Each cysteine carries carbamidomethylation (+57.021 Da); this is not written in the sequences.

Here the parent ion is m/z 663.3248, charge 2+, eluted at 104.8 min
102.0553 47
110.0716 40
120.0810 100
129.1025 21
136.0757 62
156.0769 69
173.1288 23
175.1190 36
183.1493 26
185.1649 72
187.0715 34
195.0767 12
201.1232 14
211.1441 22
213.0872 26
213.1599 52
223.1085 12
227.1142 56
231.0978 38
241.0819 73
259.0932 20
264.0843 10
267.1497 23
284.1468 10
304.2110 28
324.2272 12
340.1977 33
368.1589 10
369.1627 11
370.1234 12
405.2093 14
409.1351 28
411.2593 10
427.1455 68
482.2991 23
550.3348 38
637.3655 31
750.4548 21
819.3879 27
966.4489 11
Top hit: EEEGMLSPILAH
Est. probability: 99%
Other contenders: nothing close
PTMs: none
Calculated mass: 1324.6333 Da
Error: +1.3 ppm
Backbone bonds with an ion: 7 of 11
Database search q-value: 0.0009
Peptide ends: one end was not made by the enzyme
Order taken from the database: E3-M5, P8-I9
Assigned peaks: {"a1": 102.0553, "immonium H": 110.0716, "y1": 156.0769, "internal-LS-CO": 173.1288, "internal-PI-CO": 183.1493, "internal-EG": 187.0715, "internal-LS": 201.1232, "internal-PI": 211.1441, "y2": 227.1142, "a2": 231.0978, "b2-H2O": 241.0819, "b2": 259.0932, "internal-PIL": 324.2272, "y3": 340.1977, "b3-H2O": 370.1234, "internal-LSPI": 411.2593, "b4-H2O": 427.1455, "y5": 550.3348, "y6": 637.3655, "y7": 750.4548}

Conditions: Source species: Homo sapiens. Brain microvessel protein solubilised with sodium deoxycholate, FASP digestion with Lys-C and trypsin, C18 desalting; 180 min reversed-phase gradient on UltiMate 3000 nanoLC coupled to Q Exactive HF, positive mode data-dependent acquisition. Experimental condition: material: brain microvessels; extract: tryptic peptides (FASP). Digestion enzyme: trypsin. Instrument = Q Exactive HF; fragmentation = HCD.